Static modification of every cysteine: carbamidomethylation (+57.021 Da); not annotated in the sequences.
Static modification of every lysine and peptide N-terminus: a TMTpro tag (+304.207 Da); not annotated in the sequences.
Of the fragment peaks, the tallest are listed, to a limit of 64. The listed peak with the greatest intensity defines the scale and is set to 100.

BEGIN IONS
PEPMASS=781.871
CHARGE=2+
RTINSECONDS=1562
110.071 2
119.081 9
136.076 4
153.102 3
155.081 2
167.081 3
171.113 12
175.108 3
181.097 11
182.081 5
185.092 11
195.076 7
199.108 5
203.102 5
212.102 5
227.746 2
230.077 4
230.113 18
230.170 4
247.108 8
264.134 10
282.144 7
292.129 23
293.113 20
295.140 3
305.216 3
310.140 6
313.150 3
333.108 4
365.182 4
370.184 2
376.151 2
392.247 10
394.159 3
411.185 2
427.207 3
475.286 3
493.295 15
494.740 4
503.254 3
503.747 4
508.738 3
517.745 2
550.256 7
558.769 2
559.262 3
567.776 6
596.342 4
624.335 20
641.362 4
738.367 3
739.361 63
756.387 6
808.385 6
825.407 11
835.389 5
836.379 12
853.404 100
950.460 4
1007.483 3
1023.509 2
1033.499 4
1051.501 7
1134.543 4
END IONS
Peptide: STMDNPTTTQY (confidence 0.99)
Modified residues: only the fixed ones
Elemental formula: C59[13C]7H104N14[15N]2O25S
Intensity explained: 76%
Organism: Homo sapiens
Observed mass: 1561.727 Da
Peptide ends: one end was not made by the enzyme
Order not fixed by the main ion series: none
Ions assigned: 182.081 y1, 310.140 y2, 411.185 y3, 392.247 b1, 493.295 b2, 624.335 b3, 739.361 b4, 853.404 b5, 950.460 b6, 1051.501 b7, 292.129 y2-H2O, 293.113 y2-NH3, 394.159 y3-NH3, 475.286 b2-H2O, 835.389 b5-H2O, 836.379 b5-NH3, 1033.499 b7-H2O, 1134.543 b8-H2O, 596.342 a3, 825.407 a5, 1023.509 a7, 171.113 int PT-CO, 175.108 int TT-CO, 181.097 int PT-H2O, 185.092 int TT-H2O, 199.108 int PT, 203.102 int TT, 212.102 int NP, 230.077 int DN, 230.113 int TQ, 295.140 int NPT-H2O, 313.150 int NPT, 136.076 immonium Y, 305.216 cleaved tag

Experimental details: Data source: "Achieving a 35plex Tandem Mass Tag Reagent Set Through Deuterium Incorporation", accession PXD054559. Organism(s): Homo sapiens. Sample details: material: cells. Digestion protease: trypsin. Note that fragmentation was by HCD.